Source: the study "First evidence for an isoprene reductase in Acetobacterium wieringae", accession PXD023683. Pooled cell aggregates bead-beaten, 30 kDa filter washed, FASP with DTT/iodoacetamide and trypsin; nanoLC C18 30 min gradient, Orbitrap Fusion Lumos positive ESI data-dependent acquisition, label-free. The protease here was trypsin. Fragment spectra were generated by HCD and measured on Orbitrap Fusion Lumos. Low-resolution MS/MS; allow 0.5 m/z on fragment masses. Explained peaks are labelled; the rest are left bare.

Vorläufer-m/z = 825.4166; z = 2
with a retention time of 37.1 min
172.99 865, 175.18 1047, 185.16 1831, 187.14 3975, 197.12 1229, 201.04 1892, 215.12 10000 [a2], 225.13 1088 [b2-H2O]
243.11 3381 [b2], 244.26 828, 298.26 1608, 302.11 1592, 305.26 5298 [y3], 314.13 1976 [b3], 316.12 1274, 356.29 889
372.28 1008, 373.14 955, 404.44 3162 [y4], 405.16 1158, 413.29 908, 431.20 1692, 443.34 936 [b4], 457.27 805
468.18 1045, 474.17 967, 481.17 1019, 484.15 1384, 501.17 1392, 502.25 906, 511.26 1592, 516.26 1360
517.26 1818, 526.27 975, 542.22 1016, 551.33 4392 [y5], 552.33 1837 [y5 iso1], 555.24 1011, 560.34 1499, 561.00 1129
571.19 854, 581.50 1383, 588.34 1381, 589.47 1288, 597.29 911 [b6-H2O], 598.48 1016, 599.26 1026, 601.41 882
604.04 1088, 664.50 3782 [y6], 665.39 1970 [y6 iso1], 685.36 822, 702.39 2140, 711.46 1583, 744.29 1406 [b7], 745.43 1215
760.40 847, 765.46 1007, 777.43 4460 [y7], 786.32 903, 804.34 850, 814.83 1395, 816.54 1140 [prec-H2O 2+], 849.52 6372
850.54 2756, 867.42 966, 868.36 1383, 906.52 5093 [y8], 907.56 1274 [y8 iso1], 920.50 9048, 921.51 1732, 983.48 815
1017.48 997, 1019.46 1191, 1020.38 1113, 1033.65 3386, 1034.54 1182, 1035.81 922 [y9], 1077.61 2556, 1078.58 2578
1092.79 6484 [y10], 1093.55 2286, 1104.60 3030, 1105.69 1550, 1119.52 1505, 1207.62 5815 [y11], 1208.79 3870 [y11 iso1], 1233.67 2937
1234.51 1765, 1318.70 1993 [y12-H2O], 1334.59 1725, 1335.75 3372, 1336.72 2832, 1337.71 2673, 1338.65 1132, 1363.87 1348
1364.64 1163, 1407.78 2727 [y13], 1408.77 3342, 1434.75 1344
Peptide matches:
1) ELAEN[Deamidated]GEEILFVGTK [firm]
Modifications: deamidation on N5 | Chemical formula: C73H116N16O27 | Explained intensity: 37% | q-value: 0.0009 | Order taken from the database: E1-L2, G13-K15